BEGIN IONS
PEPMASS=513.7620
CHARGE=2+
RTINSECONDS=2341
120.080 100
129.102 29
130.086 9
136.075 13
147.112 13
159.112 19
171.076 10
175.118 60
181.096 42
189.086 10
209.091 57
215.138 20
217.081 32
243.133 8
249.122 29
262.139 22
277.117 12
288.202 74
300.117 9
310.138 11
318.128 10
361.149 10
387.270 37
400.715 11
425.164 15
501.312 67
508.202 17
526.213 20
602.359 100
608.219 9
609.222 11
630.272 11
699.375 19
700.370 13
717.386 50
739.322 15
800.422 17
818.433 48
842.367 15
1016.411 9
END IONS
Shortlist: {"(pyro)-QPTDTNVIR": "very strong, 99%"}
Modified residues: cyclisation to pyroglutamate on the N-terminus; Elemental formula: C43H71N13O16; Calculated mass: 1025.5142 Da; Precursor mass error: -4.6 ppm; Protein: Tetratricopeptide repeat protein 9A (TTC9, Q92623); Neutral mass: 1025.509 Da; Residues the ladder does not order: Q1-P2
Ion assignments: y5 602.359, y2 288.202, y4 501.312, y1 175.118, b2 209.091, y6 717.386, y7 818.433, a2 181.096, y3 387.270, int(TD) 217.081, b5 526.213, y6-H2O 699.375, y7-H2O 800.422, b5-H2O 508.202, b4 425.164, b7 739.322, y7-H2O++ 400.715, b3 310.138, int(TD-CO) 189.086, int(TDT) 318.128, int(TDT-H2O) 300.117

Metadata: Species of origin: Homo sapiens. Fragmentation by HCD.